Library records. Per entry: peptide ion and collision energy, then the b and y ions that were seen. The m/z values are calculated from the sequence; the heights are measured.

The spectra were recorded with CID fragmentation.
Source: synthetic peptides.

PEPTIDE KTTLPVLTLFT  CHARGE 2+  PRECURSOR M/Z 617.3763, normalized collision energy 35
(230.15;20) = b2
(267.13;290) = y2
(331.20;10) = b3
(380.22;60) = y3
(427.77;20) = b8++
(444.28;999) = b4
(481.27;130) = y4
(484.31;180) = b9++
(557.85;859) = b10++
(594.35;100) = y5
(640.40;160) = b6
(753.49;320) = b7
(790.47;559) = y7
(854.53;310) = b8
(903.55;20) = y8
(967.62;869) = b9
(1114.69;140) = b10

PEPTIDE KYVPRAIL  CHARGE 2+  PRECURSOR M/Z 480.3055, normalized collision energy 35
(292.17;70) = b2
(391.23;120) = b3
(414.76;160) = b7++
(472.32;999) = y4
(569.38;669) = y5
(668.45;539) = y6
(828.51;20) = b7
(831.51;809) = y7

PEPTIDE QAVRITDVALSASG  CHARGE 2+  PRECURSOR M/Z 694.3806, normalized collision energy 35
(321.14;70) = y4
(434.22;80) = y5
(442.25;20) = b8++
(477.77;140) = b9++
(505.26;150) = y6
(534.31;200) = b10++
(568.36;360) = b5
(577.83;220) = b11++
(604.33;999) = y7
(613.35;150) = b12++
(630.35;20) = y13++
(656.86;519) = b13++
(669.40;70) = b6
(719.36;20) = y8
(784.43;60) = b7
(820.40;20) = y9
(883.50;300) = b8
(954.54;230) = b9
(1067.62;390) = b10
(1154.65;60) = b11
(1225.69;20) = b12

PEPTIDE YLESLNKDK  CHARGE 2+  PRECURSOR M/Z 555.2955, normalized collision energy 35
(262.14;40) = y2
(277.15;250) = b2
(352.70;10) = y6++
(390.23;40) = y3
(406.20;60) = b3
(417.22;150) = y7++
(473.76;270) = y8++
(482.24;10) = b8++
(493.23;40) = b4
(504.28;140) = y4
(606.31;20) = b5
(617.36;90) = y5
(704.39;490) = y6
(720.36;10) = b6
(833.44;999) = y7
(848.45;20) = b7
(946.52;70) = y8
(963.48;180) = b8